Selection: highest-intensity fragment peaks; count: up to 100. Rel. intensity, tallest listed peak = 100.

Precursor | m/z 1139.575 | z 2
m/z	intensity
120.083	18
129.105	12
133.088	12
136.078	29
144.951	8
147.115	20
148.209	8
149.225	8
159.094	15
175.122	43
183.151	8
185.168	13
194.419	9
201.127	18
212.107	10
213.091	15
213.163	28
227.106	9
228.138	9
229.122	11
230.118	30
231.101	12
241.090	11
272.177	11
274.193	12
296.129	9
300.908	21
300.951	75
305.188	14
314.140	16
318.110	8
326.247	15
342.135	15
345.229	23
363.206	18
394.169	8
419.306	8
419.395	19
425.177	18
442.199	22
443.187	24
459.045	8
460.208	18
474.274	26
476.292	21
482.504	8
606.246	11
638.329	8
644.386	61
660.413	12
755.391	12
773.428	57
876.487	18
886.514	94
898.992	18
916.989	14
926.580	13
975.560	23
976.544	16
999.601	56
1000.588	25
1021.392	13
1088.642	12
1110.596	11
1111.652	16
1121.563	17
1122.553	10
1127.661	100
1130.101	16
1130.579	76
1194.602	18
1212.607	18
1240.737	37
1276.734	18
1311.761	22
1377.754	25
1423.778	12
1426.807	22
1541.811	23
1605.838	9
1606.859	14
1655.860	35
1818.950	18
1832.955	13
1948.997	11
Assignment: QTTEYNDDAIQILEGLEAVR
ID confidence: probable, 90%
PTMs: none
Chemical formula: C97H156N26O37
Bonds covered: 15 of 19
From protein: DNA topoisomerase 4 subunit B (parE, A0A1D2L0P2)
What each peak is: 175.122: y1; 274.193: y2; 345.229: y3; 474.274: y4; 644.386: y6; 773.428: y7; 886.514: y8; 999.601: y9; 1127.661: y10; 1240.737: y11; 1311.761: y12; 1426.807: y13; 1655.860: y15; 1818.950: y16; 230.118: b2; 460.208: b4; 212.107: b2-H2O; 213.091: b2-NH3; 314.140: b3-NH3; 442.199: b4-H2O; 443.187: b4-NH3; 606.246: b5-NH3; 1021.392: b9-NH3; 1130.579: precursor-H2O++; 231.101: int. TE; 394.169: int. TEY; 136.078: Y immonium

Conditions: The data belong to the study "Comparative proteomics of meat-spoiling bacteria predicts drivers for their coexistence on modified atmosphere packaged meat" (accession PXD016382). Experimental condition: material: bacterial cells; medium: meat simulation medium; time: exponential growth phase. Proteolysis: trypsin. Fragmentation: HCD; instrument: Q Exactive HF-X.